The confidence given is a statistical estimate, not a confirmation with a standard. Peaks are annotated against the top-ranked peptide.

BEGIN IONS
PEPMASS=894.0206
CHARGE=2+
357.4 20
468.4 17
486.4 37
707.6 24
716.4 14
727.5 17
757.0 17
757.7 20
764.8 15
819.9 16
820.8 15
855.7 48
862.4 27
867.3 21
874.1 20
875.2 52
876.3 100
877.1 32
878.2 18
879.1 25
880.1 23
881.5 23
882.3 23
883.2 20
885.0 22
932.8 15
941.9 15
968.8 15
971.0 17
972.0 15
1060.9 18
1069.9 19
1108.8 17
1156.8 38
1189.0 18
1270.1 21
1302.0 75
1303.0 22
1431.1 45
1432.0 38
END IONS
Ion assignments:
357.4 → y3
468.4 → y4-H2O
486.4 → y4
727.5 → y6
855.7 → y7
885.0 → precursor-H2O^2
932.8 → b9
968.8 → y8
1060.9 → b10
1069.9 → y9
1156.8 → y10
1189.0 → b11
1270.1 → y11
1302.0 → b12
1303.0 → b12 13C
1431.1 → b13
1432.0 → b13 13C
Match: TAVFVLSTLQQIEPLK
Confidence: 0.99
Mods: none; Theoretical neutral mass: 1786.0240 Da; Mass error: +1.5 ppm; Bonds covered: 9 of 15; Neutral mass: 1786.027 Da; Stretches of unproven order: T1-V5, P14-K16

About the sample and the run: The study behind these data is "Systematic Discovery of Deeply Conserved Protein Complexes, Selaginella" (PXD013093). The analysed material came from Selaginella moellendorffii. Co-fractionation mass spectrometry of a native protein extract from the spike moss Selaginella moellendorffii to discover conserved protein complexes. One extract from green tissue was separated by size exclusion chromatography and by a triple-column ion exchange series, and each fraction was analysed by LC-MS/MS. Enzymatic digestion was performed using trypsin. Note that the instrument was Orbitrap Fusion Lumos. The fragment scans are low resolution (about ±0.5 m/z).